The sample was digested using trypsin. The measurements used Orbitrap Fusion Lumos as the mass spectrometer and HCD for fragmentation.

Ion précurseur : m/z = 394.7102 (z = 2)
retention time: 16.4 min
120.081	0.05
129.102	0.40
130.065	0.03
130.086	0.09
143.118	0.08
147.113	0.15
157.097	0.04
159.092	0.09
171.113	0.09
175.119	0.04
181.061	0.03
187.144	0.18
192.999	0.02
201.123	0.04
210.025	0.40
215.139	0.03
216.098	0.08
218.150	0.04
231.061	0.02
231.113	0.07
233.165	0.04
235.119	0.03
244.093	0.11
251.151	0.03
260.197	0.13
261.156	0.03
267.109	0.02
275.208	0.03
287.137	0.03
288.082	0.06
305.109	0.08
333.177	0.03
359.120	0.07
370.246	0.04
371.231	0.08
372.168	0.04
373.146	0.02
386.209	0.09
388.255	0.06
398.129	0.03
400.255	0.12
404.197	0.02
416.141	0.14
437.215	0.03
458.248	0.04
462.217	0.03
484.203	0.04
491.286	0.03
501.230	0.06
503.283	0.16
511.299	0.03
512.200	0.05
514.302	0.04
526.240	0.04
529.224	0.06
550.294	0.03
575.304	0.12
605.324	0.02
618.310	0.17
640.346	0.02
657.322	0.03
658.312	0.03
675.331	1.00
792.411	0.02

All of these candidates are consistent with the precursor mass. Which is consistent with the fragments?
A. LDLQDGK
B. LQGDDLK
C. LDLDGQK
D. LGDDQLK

D

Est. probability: 0.99
Peaks accounted for: y1-H2O 129.10 | y1-NH3 130.09 | a2 143.12 | y1 147.11 | b2 171.11 | int DQ-CO 216.10 | int DD 231.06 | int DQ 244.09 | y2 260.20 | int GDD 288.08 | int DDQ 359.12 | y3-H2O 370.25 | y3-NH3 371.23 | y3 388.26 | int GDDQ 416.14 | a5 501.23 | y4 503.28 | b5-NH3 512.20 | b5 529.22 | y5 618.31 | y6-H2O 657.32 | y6 675.33